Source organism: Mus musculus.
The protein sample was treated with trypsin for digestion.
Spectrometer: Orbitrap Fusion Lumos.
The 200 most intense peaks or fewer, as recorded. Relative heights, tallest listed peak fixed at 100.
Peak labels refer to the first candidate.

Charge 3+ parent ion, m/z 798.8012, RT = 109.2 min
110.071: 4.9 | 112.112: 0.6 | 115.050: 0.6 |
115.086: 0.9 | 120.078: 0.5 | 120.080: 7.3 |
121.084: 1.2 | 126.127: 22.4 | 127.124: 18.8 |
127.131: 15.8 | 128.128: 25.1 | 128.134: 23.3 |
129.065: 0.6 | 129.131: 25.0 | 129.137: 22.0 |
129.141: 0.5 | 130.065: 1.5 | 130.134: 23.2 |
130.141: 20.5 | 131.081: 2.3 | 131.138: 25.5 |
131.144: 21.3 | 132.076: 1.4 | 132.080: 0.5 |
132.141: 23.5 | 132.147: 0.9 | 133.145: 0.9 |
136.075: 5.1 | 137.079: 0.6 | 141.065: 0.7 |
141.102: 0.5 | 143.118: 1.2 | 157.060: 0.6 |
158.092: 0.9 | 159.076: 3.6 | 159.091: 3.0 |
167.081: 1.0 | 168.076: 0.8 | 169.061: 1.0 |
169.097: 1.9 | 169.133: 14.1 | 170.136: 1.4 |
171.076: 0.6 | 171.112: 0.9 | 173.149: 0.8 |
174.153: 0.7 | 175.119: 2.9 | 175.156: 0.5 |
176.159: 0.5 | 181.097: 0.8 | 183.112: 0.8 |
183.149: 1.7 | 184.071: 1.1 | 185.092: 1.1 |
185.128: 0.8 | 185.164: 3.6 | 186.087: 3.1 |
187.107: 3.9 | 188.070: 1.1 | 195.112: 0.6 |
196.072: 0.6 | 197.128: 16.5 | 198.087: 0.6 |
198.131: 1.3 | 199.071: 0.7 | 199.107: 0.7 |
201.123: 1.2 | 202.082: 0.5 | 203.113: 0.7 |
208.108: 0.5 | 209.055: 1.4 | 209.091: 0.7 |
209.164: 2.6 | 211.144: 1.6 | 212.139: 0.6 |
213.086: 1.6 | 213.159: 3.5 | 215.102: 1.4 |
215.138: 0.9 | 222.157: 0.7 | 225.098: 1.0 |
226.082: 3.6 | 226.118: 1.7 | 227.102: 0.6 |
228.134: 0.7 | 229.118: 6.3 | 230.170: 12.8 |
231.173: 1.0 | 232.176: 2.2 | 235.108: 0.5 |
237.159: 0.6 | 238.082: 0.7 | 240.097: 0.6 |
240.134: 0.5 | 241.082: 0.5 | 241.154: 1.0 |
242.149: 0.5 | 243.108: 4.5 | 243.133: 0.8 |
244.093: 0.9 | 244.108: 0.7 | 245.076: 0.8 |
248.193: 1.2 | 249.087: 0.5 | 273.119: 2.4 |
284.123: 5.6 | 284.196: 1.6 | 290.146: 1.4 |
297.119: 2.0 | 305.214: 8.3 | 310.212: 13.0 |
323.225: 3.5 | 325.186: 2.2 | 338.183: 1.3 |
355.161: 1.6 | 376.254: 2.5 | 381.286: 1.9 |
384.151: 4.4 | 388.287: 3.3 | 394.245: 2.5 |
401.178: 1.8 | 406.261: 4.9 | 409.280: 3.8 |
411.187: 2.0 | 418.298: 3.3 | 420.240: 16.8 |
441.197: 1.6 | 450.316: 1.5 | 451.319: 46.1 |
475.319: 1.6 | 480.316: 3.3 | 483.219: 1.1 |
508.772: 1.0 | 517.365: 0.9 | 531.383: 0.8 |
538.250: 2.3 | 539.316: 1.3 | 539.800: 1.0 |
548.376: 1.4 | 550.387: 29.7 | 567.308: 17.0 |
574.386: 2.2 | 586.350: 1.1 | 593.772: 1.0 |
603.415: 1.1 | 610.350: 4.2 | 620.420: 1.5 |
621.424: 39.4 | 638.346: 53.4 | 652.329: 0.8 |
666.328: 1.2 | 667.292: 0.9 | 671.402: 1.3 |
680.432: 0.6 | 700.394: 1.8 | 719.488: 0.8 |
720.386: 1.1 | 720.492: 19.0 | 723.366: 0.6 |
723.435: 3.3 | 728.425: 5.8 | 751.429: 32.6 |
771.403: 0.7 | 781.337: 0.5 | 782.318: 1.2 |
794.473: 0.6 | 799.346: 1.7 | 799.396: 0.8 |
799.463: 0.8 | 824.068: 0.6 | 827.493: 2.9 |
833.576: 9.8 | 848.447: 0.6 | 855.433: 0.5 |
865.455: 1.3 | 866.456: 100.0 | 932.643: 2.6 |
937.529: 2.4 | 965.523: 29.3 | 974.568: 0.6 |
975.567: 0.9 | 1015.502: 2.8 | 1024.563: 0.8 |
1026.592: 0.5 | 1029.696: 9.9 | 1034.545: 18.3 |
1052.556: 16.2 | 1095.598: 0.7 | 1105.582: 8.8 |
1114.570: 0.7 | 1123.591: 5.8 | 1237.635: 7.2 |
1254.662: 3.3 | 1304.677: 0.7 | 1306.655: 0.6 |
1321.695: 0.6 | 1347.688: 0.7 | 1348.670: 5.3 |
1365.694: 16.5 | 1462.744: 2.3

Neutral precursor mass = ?
Result 2393.382 Da; calc: (m/z − 1.00728) × 3.

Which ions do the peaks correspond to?
120.080 [immonium F] | 121.084 [immonium F isotope] | 126.127 [tag reporter] | 127.124 [tag reporter] | 127.131 [tag reporter] | 128.128 [tag reporter] | 128.134 [tag reporter] | 129.131 [tag reporter] | 129.137 [tag reporter] | 129.141 [tag reporter] | 130.134 [tag reporter] | 130.141 [tag reporter] | 131.081 [internal SA-CO] | 131.138 [tag reporter] | 131.144 [tag reporter] | 132.141 [tag reporter] | 132.147 [tag reporter] | 133.145 [tag reporter] | 141.065 [internal SA-H2O] | 143.118 [internal VA-CO] | 158.092 [internal AN-CO] | 159.076 [internal SA] | 169.097 [internal VS-H2O] | 169.133 [internal PV-CO] | 170.136 [internal PV-CO isotope] | 171.112 [internal VA] | 185.128 [internal AL] | 185.164 [internal VL-CO] | 186.087 [internal AN] | 187.107 [internal VS] | 197.128 [internal PV] | 198.131 [internal PV isotope] | 201.123 [internal LD-CO] | 213.159 [internal VL] | 215.102 [internal DV] | 226.118 [internal QP] | 229.118 [internal LD] | 243.108 [internal NQ] | 273.119 [internal SAN] | 284.196 [internal LVA] | 305.214 [intact tag] | 310.212 [internal PVL] | 325.186 [internal QPV] | 401.178 [internal SANQ] | 409.280 [internal PVLV] | 420.240 [b(1)] | 451.319 [y(1)] | 480.316 [internal PVLVA] | 539.316 [a(2)] | 550.387 [y(2)] | 567.308 [b(2)] | 586.350 [y(14)^3] | 603.415 [y(3)-H2O] | 610.350 [a(3)] | 621.424 [y(3)] | 638.346 [b(3)] | 720.492 [y(4)] | 723.435 [a(4)] | 751.429 [b(4)] | 833.576 [y(5)] | 848.447 [b(5)-H2O] | 866.456 [b(5)] | 932.643 [y(6)] | 937.529 [a(6)] | 965.523 [b(6)] | 1024.563 [a(7)] | 1029.696 [y(7)] | 1034.545 [b(7)-H2O] | 1052.556 [b(7)] | 1095.598 [a(8)] | 1105.582 [b(8)-H2O] | 1123.591 [b(8)] | 1237.635 [b(9)] | 1347.688 [b(10)-H2O] | 1348.670 [b(10)-NH3] | 1365.694 [b(10)] | 1462.744 [b(11)]

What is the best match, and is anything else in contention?
[TMTpro]-DFALDVSANQPVLVAVK[TMTpro]
Certainty: 99%